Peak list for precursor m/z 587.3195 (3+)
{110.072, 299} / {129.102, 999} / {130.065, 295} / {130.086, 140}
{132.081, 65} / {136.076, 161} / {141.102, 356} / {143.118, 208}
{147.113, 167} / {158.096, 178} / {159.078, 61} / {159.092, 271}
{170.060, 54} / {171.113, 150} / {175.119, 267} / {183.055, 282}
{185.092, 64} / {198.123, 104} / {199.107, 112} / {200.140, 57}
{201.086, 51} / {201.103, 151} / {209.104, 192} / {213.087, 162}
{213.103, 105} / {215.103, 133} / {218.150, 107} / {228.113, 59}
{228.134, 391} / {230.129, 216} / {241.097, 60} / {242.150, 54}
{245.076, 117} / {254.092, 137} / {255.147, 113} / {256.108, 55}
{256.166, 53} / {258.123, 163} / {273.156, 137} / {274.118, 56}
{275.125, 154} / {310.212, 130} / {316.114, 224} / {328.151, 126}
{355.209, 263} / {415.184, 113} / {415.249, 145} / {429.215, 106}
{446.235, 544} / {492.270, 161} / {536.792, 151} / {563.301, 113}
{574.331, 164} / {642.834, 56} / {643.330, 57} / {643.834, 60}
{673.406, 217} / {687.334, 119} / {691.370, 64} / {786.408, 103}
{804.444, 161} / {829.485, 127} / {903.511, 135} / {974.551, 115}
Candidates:
1. [Carbamidomethyl]-SKVDEAVAVLQAHHAK (65%)
2. SK[Carbamidomethyl]VDEAVAVLQAHHAK (5%)
The peaks do not settle the modification site.
Peak annotations for the leading candidate: 147.113 is y1 | 218.150 is y2 | 355.209 is y3 | 492.270 is y4 | 563.301 is y5 | 691.370 is y6 | 804.444 is y7 | 903.511 is y8 | 974.551 is y9 | 273.156 is b2 | 687.334 is b6 | 786.408 is b7 | 429.215 is b8(2+) | 129.102 is y1-H2O | 130.086 is y1-NH3 | 200.140 is y2-H2O | 255.147 is b2-H2O | 242.150 is internal-AVA | 316.114 is internal-DEA | 415.184 is internal-VDEA | 110.072 is imm(H)

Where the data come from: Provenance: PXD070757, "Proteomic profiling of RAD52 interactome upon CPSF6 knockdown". Origin (species): Homo sapiens. Sample conditions: strain: HEK293T; material: cells; treatment: RAD52-FLAG bait; extract: anti-FLAG immunoprecipitation. Enzyme: trypsin. Instrument: Q Exactive, HCD.